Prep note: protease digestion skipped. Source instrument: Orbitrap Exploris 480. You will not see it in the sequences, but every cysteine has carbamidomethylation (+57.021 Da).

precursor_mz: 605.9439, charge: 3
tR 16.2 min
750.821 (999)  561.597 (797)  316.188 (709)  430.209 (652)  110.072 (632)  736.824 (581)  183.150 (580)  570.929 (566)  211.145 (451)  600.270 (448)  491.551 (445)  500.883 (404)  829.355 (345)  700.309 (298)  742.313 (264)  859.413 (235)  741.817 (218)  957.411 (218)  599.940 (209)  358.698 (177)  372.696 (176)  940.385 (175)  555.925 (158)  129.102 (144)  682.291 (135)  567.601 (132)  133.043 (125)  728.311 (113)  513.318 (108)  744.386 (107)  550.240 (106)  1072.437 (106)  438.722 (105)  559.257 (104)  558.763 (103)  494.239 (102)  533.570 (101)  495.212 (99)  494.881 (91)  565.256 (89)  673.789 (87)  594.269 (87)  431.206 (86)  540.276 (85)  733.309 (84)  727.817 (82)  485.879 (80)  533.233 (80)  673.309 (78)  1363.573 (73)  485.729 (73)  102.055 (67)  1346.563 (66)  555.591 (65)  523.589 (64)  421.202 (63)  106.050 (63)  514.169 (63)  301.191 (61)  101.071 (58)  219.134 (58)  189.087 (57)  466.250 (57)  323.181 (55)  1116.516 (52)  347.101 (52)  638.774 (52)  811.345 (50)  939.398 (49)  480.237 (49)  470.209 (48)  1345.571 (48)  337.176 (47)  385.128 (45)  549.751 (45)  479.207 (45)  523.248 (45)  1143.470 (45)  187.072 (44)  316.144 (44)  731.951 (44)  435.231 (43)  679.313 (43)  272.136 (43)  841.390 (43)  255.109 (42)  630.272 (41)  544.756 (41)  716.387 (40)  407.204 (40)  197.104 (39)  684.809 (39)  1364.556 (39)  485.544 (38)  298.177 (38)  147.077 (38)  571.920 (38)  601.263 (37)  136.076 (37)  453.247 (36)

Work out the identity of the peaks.
750.821: b12^2
316.188: y3
430.209: b7^2
110.072: H immonium
183.150: internal PI-28
211.145: internal PI
600.270: prec-17^3
829.355: y7
700.309: y6
742.313: b12-17^2
859.413: b7
741.817: b12-18^2
957.411: y8
599.940: prec-18^3
372.696: b6^2
940.385: y8-17
682.291: b11^2
567.601: y14^3
133.043: C(cam) immonium
513.318: b4
744.386: b6
550.240: b9-17^2
1072.437: y9
558.763: b9^2
494.239: b8^2
540.276: y5
1363.573: b11
485.729: b8-17^2
102.055: E immonium
1346.563: b11-17
421.202: b7-18^2
106.050: y1
514.169: internal ECSH
101.071: Q immonium
219.134: y2
1116.516: b9
347.101: internal CAD
638.774: b10^2
811.345: y7-18
939.398: y8-18
470.209: y8-18^2
1345.571: b11-18
337.176: b5^2
385.128: internal CSH
549.751: b9-18^2
479.207: y8^2
1143.470: y10
187.072: internal AD
435.231: y4-18
272.136: b2
841.390: b7-18
255.109: b2-17
716.387: a6
298.177: y3-18
453.247: y4

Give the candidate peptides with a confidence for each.
DRKLCADQECSHPIS
Posterior probability: 99%
Other possibilities: n/a